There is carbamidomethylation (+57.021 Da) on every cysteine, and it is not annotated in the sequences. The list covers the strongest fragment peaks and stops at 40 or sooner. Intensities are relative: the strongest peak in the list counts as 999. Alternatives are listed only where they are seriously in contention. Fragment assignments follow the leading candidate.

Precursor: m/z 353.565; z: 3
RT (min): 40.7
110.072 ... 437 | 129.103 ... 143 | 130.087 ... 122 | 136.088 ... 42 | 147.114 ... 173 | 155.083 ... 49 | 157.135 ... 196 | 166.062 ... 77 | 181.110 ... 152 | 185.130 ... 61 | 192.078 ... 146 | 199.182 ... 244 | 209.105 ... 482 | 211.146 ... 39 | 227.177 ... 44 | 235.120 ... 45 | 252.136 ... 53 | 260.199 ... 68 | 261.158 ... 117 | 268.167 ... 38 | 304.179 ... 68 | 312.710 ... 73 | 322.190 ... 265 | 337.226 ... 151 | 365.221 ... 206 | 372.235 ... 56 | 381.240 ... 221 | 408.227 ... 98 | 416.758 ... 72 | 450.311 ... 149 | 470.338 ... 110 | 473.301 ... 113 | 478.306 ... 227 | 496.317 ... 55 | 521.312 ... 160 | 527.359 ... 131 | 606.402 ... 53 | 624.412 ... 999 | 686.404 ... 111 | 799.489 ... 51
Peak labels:
- 147.114: y1
- 260.199: y2
- 470.338: y4
- 527.359: y5
- 624.412: y6
- 312.710: y6^2
- 381.240: y7^2
- 416.758: y8^2
- 473.301: y9^2
- 227.177: b2
- 686.404: b7
- 799.489: b8
- 129.103: y1-H2O
- 130.087: y1-NH3
- 199.182: a2
- 155.083: internal PG
- 157.135: internal LA-CO
- 181.110: internal AH-CO
- 185.130: internal LA
- 209.105: internal AH
- 211.146: internal PL
- 235.120: internal HP
- 252.136: internal PGP
- 268.167: internal GPL
- 322.190: internal LAH
- 365.221: internal PGPL
- 478.306: internal PGPLL
- 110.072: imm H
Rank 1: LLAHPGPLLK (high)
Share of listed intensity explained: 81%
Backbone bonds with an ion: 9 of 9
Protein's organism: Homo sapiens
Precursor neutral mass: 1057.673 Da

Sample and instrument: Species: Homo sapiens. How were the ions fragmented? By HCD.